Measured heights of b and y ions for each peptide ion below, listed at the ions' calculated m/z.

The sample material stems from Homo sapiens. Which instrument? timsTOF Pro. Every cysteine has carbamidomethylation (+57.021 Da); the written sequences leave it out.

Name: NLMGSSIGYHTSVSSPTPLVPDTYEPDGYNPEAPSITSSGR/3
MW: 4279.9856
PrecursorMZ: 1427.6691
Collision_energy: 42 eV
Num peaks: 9
707.368 66 y_7
804.421 29 y_8
824.384 7 y_16^2
875.458 43 y_9
965.472 25 b_19^2
1015.007 100 b_20^2
1171.570 60 b_23^2
1435.681 18 y_14
1521.700 40 b_15

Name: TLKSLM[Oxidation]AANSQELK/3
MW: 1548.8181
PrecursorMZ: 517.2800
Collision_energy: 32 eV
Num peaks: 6
215.139 65 b_2
343.234 77 b_3
604.330 100 y_5
668.350 60 y_12^2
718.373 74 y_6
724.893 39 y_13^2

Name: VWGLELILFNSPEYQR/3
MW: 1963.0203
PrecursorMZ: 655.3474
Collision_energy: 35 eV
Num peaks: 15
286.155 100 b_2
343.176 65 b_3
346.672 94 y_5^2
447.209 9 y_7^2
466.241 71 y_3
585.303 99 b_5
595.283 60 y_4
692.336 64 y_5
698.387 58 b_6
779.368 46 y_6
811.471 54 b_7
893.411 39 y_7
1040.480 36 y_8
1153.564 8 y_9
1266.648 38 y_10

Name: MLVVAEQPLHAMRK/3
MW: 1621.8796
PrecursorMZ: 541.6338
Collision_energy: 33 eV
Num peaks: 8
434.254 82 y_3
505.292 95 y_4
590.816 100 y_10^2
640.351 86 y_11^2
642.350 67 y_5
643.348 69 b_6
852.487 41 y_7
980.546 64 y_8